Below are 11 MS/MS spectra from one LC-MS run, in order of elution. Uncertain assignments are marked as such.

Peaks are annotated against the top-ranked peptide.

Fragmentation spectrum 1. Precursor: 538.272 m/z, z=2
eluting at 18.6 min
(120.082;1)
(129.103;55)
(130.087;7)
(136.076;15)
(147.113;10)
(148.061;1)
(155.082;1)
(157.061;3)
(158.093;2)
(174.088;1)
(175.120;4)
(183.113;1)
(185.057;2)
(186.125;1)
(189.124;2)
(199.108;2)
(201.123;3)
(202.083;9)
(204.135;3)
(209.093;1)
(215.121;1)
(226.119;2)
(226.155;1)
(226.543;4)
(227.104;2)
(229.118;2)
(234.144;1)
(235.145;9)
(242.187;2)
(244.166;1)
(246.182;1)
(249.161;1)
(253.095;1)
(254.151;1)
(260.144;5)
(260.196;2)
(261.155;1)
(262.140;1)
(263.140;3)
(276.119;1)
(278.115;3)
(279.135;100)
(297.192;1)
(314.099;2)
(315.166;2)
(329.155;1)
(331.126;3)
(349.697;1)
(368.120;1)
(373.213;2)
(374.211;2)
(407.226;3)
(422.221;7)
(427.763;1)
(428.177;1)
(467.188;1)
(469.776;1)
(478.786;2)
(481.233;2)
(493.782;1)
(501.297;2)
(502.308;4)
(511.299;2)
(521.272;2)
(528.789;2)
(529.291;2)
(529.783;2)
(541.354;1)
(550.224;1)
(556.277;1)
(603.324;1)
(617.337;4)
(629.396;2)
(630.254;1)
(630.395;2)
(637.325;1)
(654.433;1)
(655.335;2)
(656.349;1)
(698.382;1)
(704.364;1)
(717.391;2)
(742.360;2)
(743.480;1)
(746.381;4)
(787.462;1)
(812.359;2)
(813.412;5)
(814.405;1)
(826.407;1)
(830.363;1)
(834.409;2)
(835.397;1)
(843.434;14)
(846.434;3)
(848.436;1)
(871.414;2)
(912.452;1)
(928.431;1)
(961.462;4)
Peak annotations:
147.113  y(1) +K
246.182  y(2) +V
698.382  y(6)
349.697  y(6)²⁺
813.412  y(7) +D
263.140  b(2) +YV
630.254  b(5) +DHD
830.363  b(7) +VT
129.103  y(1)-H2O
130.087  y(1)-NH3
812.359  b(7)-H2O
235.145  a(2)
136.076  imm Y
Leading candidate: YVDHDVTVK (50%)

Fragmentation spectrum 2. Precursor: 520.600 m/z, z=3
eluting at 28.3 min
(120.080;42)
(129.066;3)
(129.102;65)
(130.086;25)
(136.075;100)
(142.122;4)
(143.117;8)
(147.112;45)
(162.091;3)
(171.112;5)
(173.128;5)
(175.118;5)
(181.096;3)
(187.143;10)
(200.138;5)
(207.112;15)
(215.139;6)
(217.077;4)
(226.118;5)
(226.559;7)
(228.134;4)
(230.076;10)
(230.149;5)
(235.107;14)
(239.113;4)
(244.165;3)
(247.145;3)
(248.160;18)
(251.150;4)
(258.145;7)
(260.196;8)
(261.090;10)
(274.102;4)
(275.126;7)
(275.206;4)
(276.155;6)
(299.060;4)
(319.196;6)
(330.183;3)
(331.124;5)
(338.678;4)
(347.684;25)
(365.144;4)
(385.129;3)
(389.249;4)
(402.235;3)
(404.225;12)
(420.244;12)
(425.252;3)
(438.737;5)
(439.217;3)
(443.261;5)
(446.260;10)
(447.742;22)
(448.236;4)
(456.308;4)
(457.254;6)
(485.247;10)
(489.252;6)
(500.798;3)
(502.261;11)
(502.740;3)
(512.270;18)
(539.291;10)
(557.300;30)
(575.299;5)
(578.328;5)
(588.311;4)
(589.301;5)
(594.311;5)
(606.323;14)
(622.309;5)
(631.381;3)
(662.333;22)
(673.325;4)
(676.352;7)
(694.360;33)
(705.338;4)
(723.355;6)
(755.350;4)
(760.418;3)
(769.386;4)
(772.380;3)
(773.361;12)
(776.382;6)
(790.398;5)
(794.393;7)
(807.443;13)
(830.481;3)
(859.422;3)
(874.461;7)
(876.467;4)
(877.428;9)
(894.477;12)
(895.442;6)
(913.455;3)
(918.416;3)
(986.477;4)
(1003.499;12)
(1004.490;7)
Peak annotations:
147.112  y(1) +K
275.206  y(2) +K
389.249  y(3) +N
631.381  y(5) +EL
760.418  y(6) +E
874.461  y(7) +N
1003.499  y(8) +E
502.261  y(8)²⁺
673.325  y(11)²⁺ +DNI
215.139  b(2) +LT
557.300  b(5) +DNI
129.102  y(1)-H2O
130.086  y(1)-NH3
986.477  y(8)-NH3
539.291  b(5)-H2O
187.143  a(2)
Leading candidate: LTDNIENEELNKK (90%)
Cleavage: one end was not made by the enzyme
Looks chimeric with: KINSYYQSEGLEK, charge 3, m/z 520.26; its peaks: y(2) 276.155, b(4) 443.261, y(4) 446.260, y(5) 575.299, b(5) 606.323, y(6) 662.333, b(6) 769.386

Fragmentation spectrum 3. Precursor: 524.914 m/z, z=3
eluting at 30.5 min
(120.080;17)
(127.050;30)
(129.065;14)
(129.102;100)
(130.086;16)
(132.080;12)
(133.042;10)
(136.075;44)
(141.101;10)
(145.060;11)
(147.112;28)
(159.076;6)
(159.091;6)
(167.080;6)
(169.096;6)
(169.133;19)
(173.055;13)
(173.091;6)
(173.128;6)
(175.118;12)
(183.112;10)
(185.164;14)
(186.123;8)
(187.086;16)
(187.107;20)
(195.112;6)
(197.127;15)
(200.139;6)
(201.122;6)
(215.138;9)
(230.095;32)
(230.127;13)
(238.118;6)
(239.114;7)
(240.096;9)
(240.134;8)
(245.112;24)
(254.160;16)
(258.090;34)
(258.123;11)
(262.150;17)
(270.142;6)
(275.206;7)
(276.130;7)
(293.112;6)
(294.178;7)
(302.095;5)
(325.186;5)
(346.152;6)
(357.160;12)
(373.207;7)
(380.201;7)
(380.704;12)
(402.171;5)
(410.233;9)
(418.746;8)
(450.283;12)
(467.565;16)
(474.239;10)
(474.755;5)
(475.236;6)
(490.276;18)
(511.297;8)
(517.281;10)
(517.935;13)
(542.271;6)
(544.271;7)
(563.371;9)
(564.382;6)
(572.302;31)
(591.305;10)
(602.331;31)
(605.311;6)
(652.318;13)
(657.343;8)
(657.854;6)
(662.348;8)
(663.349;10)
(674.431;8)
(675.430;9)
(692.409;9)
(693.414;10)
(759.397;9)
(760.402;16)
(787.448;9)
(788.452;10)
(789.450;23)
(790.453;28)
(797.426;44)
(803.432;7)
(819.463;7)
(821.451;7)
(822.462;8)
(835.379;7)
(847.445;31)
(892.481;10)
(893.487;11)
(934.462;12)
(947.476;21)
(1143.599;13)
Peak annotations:
147.112  y(1) +K
602.331  y(5)
787.448  y(7) +GK
947.476  y(8) +C(+57.02)
474.239  y(8)²⁺
1143.599  y(10) +PV
572.302  y(10)²⁺
652.318  y(11)²⁺ +C(+57.02)
467.565  y(12)³⁺ +P
173.055  b(2) +GD
129.102  y(1)-H2O
130.086  y(1)-NH3
145.060  a(2)
133.042  imm C(cam)
Leading candidate: GDPC(+57.02)PVC(+57.02)GKPLNMK (85%)
Cleavage: one end was not made by the enzyme

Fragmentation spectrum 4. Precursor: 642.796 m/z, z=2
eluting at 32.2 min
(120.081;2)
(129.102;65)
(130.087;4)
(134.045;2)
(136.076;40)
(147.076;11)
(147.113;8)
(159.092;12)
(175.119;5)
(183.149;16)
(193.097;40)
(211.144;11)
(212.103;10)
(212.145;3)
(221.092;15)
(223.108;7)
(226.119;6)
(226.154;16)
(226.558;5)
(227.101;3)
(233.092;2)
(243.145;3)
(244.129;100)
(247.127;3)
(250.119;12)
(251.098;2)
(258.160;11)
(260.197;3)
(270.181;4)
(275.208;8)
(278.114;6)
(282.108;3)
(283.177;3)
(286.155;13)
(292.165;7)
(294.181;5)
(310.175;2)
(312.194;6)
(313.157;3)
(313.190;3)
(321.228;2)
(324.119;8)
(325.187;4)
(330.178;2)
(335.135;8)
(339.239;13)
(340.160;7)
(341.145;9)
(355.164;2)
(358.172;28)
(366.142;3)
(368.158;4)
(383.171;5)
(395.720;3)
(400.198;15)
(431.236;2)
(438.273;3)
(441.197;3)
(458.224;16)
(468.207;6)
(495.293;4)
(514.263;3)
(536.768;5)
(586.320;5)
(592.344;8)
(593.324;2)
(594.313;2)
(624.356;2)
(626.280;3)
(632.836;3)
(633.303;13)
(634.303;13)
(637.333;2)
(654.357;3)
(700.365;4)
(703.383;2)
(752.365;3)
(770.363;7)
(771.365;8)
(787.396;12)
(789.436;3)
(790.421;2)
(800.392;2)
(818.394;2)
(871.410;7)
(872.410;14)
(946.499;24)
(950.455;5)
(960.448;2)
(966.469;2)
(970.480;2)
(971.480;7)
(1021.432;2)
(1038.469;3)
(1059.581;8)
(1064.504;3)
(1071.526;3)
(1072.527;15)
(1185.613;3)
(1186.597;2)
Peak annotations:
134.045  y(1) +D
247.127  y(2) +L
458.224  y(4) +PN
586.320  y(5) +K
700.365  y(6) +N
787.396  y(7) +S
950.455  y(8) +Y
1064.504  y(9) +N
221.092  b(2) +GY
335.135  b(3) +N
1038.469  b(9)
441.197  y(4)-NH3
770.363  y(7)-NH3
1021.432  b(9)-NH3
193.097  a(2)
136.076  imm Y
Leading candidate: GYNYSNKPNLD (98%)
Cleavage: one end was not made by the enzyme

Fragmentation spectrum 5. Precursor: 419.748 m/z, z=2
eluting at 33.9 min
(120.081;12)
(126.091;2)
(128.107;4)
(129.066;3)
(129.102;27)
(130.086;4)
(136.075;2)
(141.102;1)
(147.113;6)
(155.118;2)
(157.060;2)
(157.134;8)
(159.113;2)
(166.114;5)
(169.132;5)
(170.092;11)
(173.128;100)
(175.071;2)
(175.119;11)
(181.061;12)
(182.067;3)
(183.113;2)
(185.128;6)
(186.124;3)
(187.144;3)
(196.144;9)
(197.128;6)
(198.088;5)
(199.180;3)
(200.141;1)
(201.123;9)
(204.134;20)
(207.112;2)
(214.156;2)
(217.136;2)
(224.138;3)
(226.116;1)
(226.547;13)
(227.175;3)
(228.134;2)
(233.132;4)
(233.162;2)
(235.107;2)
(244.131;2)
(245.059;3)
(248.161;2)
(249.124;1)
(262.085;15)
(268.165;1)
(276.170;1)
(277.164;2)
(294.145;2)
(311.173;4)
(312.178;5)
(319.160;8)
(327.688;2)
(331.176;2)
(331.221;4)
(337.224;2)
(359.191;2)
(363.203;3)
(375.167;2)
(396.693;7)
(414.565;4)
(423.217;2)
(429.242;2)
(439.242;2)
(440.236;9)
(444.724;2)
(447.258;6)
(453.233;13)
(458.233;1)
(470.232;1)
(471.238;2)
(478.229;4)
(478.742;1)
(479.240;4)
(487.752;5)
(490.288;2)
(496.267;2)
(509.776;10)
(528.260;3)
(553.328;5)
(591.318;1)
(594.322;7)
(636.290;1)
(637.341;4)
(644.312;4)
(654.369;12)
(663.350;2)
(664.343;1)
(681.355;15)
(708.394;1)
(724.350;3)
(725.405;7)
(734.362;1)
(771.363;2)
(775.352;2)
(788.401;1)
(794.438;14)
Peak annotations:
175.119  y(1) +R
312.178  y(2) +H
440.236  y(3) +Q
277.164  y(4)²⁺ +I
654.369  y(5) +T
327.688  y(5)²⁺
725.405  y(6) +A
363.203  y(6)²⁺
185.128  b(2) +LA
637.341  y(5)-NH3
268.165  b(3)-H2O
157.134  a(2)
Leading candidate: LATIQHR (90%)
Cleavage: one end was not made by the enzyme

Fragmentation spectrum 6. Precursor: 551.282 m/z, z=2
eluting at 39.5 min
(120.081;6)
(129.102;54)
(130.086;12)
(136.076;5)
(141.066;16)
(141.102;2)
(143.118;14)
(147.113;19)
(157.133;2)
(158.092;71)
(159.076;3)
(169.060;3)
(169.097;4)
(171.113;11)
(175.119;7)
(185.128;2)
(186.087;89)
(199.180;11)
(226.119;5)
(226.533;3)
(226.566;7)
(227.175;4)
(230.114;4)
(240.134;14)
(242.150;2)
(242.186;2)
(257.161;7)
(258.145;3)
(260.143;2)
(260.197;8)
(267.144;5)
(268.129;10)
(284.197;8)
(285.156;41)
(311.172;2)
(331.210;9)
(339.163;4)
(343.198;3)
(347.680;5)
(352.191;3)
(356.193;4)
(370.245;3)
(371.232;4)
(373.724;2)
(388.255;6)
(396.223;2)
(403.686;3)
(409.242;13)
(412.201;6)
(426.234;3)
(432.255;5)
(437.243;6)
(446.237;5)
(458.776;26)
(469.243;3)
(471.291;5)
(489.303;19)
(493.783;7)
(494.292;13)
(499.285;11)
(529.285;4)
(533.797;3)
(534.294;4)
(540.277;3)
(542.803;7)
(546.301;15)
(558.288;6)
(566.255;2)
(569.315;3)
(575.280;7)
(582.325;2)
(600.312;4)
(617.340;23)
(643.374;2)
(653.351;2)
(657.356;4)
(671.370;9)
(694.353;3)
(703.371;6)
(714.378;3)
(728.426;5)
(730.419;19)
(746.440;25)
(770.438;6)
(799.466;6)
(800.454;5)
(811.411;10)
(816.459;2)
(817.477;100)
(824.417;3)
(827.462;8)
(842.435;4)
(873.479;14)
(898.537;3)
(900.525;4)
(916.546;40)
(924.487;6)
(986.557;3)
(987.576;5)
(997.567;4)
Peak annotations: no assignments
Leading candidate: unknown

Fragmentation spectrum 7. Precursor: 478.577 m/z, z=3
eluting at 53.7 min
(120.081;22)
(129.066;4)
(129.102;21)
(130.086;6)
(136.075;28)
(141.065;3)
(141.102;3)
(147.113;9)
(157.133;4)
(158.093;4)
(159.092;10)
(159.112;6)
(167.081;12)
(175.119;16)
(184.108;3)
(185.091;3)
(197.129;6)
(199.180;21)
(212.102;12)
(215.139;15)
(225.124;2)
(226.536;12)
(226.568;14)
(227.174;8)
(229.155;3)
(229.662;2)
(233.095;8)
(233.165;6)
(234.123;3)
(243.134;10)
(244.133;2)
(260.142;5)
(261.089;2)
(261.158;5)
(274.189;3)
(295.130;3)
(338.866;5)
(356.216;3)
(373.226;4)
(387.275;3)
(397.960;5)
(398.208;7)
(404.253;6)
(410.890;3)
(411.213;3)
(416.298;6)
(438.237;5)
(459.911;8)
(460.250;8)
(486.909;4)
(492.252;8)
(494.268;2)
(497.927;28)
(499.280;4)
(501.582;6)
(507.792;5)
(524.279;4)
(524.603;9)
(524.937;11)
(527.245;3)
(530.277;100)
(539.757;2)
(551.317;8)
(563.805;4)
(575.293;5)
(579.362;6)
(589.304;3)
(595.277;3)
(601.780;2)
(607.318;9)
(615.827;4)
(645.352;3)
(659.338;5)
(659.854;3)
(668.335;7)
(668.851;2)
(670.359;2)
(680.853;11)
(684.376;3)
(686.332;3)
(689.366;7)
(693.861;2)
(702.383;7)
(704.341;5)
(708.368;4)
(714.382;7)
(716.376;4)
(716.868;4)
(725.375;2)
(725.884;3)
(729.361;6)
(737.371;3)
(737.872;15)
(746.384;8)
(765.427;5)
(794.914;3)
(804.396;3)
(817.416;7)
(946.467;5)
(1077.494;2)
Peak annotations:
147.113  y(1) +K
438.237  y(4) +AGY
575.293  y(5) +H
704.341  y(6) +E
817.416  y(7) +L
946.467  y(8) +E
1077.494  y(9) +M
227.174  b(2) +LL
356.216  b(3) +E
129.102  y(1)-H2O
130.086  y(1)-NH3
686.332  y(6)-H2O
199.180  a(2)
136.075  imm Y
Leading candidate: LLEMELEHAGYK selected as M+1 (90%)

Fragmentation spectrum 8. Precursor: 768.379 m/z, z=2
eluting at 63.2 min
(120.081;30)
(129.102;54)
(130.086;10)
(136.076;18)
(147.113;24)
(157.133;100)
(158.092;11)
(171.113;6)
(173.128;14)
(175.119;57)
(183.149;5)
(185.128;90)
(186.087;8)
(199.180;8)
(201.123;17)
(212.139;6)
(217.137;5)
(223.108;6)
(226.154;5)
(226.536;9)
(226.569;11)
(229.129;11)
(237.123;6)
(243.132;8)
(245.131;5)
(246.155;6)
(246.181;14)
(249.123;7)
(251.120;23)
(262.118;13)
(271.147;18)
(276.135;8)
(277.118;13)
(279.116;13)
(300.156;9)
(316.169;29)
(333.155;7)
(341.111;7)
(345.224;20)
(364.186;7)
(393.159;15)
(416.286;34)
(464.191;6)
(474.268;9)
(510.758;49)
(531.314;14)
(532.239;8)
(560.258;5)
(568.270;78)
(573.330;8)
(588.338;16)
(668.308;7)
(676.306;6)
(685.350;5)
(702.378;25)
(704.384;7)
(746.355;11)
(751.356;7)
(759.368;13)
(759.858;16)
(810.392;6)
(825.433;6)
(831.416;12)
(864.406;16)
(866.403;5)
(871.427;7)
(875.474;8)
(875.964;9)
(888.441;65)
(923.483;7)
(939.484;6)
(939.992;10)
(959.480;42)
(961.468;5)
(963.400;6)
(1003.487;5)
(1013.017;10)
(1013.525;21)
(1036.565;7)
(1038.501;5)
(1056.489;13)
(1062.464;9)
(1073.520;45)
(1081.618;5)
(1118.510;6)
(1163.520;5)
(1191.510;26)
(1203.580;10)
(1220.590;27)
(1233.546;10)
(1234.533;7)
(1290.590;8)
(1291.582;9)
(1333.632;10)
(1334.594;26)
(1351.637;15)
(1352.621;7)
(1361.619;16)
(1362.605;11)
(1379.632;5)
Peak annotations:
147.113  y(1) +K
246.181  y(2) +V
416.286  y(4) +GI
531.314  y(5) +D
588.338  y(6) +G
702.378  y(7) +N
831.416  y(8) +E
888.441  y(9) +G
959.480  y(10) +A
1073.520  y(11) +N
1220.590  y(12) +F
1351.637  y(13) +M
185.128  b(2) +AI
316.169  b(3) +M
129.102  y(1)-H2O
130.086  y(1)-NH3
685.350  y(7)-NH3
1056.489  y(11)-NH3
1334.594  y(13)-NH3
560.258  b(5)-NH3
157.133  a(2)
759.368  p-H2O²⁺
158.092  int(NA-CO)
171.113  int(GI)
186.087  int(NA)
217.137  int(IM-CO)
245.131  int(IM)
251.120  int(MF-CO)
262.118  int(FN)
279.116  int(MF)
333.155  int(FNA)
393.159  int(MFN)
120.081  imm F
Leading candidate: AIMFNAGENGDGIVK (99%)
Cleavage: one end was not made by the enzyme

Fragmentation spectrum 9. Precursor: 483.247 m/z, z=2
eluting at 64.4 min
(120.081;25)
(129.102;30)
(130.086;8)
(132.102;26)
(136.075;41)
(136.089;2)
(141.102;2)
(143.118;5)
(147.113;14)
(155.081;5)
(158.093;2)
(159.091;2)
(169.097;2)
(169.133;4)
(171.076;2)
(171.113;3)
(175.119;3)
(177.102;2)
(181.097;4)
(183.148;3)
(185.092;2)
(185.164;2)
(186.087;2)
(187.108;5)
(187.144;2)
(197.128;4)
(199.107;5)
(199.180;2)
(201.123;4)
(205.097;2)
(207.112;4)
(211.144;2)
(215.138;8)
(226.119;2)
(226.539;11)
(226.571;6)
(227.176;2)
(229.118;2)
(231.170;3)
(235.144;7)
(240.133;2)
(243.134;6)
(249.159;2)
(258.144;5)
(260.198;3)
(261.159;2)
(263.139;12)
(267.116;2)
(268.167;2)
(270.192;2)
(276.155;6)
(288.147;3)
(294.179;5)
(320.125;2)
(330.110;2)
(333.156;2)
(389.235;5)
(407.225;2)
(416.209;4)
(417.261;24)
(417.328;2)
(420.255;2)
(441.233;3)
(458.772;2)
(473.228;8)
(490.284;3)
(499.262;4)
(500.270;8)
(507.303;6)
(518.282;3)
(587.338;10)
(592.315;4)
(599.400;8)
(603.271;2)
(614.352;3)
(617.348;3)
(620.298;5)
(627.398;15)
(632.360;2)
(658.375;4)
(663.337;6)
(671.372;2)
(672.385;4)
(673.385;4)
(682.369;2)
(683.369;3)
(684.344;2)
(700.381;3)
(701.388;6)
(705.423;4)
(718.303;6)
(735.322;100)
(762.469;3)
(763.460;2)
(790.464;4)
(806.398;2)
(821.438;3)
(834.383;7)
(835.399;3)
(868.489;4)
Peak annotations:
132.102  y(1) +L
231.170  y(2) +V
288.147  b(2) +RM
416.209  b(3) +Q
473.228  b(4) +G
620.298  b(5) +F
735.322  b(6) +D
834.383  b(7) +V
603.271  b(5)-NH3
718.303  b(6)-NH3
806.398  a(7)
320.125  int(GFD)
333.156  int(QGF)
120.081  imm F
Leading candidate: RMQGFDVL (98%)
Cleavage: one end was not made by the enzyme

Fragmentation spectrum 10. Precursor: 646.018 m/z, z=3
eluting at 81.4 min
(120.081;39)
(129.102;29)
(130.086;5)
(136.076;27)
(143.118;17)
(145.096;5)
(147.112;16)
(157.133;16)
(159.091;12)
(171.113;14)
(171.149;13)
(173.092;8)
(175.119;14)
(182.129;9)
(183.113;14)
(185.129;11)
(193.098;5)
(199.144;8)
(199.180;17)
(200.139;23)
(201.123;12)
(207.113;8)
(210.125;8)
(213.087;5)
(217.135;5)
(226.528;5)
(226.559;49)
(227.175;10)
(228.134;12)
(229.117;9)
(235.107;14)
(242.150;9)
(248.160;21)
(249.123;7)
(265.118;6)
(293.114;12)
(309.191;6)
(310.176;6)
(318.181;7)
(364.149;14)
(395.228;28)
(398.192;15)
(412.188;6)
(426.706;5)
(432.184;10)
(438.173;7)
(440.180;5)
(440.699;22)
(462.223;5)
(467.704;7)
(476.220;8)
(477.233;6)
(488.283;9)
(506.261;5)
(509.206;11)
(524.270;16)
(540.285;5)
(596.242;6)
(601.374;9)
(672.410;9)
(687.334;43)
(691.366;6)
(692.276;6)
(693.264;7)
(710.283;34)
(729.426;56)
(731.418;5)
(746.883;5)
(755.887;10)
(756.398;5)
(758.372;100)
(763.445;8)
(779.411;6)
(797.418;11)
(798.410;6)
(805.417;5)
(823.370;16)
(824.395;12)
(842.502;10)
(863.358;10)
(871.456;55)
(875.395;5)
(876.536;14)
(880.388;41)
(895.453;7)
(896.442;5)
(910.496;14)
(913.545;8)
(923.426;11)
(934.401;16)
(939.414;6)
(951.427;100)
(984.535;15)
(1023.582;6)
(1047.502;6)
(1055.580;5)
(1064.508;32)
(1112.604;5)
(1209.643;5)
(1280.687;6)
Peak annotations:
540.285  y(5)
797.418  y(7) +KE
910.496  y(8) +I
1023.582  y(9) +L
1209.643  y(11) +DA
1280.687  y(12) +A
691.366  y(13)²⁺ +T
755.887  y(14)²⁺ +E
805.417  y(15)²⁺ +V
228.134  b(2) +QV
229.117  y(2)-H2O
779.411  y(7)-H2O
746.883  y(14)-H2O²⁺
210.125  b(2)-H2O
309.191  b(3)-H2O
310.176  b(3)-NH3
895.453  b(9)-H2O
896.442  b(9)-NH3
200.139  a(2)
Leading candidate: QVVVETADALIKEHGVDL (90%)
Cleavage: one end was not made by the enzyme

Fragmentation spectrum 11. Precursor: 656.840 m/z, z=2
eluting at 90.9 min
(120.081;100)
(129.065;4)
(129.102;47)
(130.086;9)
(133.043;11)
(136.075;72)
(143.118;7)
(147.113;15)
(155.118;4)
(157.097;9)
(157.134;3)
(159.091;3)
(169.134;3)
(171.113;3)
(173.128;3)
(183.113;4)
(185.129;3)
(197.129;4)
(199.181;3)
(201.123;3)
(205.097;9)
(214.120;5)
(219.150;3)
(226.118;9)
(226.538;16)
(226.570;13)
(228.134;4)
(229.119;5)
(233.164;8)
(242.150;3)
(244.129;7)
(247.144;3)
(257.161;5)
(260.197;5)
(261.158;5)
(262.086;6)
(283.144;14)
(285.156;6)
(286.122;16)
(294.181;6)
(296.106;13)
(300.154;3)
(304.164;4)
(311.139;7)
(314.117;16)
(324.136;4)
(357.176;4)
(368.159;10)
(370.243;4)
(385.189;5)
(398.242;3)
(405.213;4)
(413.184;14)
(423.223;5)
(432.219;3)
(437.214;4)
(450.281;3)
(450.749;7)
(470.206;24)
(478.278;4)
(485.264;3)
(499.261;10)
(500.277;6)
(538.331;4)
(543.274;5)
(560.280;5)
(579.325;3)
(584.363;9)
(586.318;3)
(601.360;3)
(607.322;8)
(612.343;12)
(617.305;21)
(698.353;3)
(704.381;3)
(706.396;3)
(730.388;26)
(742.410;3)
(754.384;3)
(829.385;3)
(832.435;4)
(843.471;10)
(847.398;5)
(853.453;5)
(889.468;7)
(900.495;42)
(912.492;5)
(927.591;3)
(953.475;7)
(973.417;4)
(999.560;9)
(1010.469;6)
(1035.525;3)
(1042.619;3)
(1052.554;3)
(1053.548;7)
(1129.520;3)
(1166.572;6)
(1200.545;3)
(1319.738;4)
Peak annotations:
147.113  y(1) +K
294.181  y(2) +F
423.223  y(3) +E
560.280  y(4) +H
617.305  y(5) +G
730.388  y(6) +I
843.471  y(7) +I
900.495  y(8) +G
450.749  y(8)²⁺
999.560  y(9) +V
314.117  b(3) +C(+39.99)GI
413.184  b(4) +V
470.206  b(5) +G
1166.572  b(11)
129.102  y(1)-H2O
130.086  y(1)-NH3
405.213  y(3)-H2O
296.106  b(3)-H2O
286.122  a(3)
385.189  a(4)
143.118  int(GI-CO)
157.097  int(VG)
171.113  int(GI)
437.214  int(IGHE)
120.081  imm F
Leading candidate: C(+39.99)GIVGIIGHEFK (70%)

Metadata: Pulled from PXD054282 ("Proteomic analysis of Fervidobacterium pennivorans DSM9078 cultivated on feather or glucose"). Biological source: Fervidobacterium pennivorans DSM 9078. The study asks which enzymes the thermophilic anaerobe Fervidobacterium pennivorans DSM 9078 uses to degrade chicken feather keratin. Cells were grown with feather or glucose as the sole carbon source, and both the cellular proteome and the exoproteome were analysed by label-free shotgun proteomics. Sample conditions: strain: DSM 9078; genome: CP003260. The peptides result from digestion with trypsin. The instrument in this experiment was Orbitrap Exploris 480.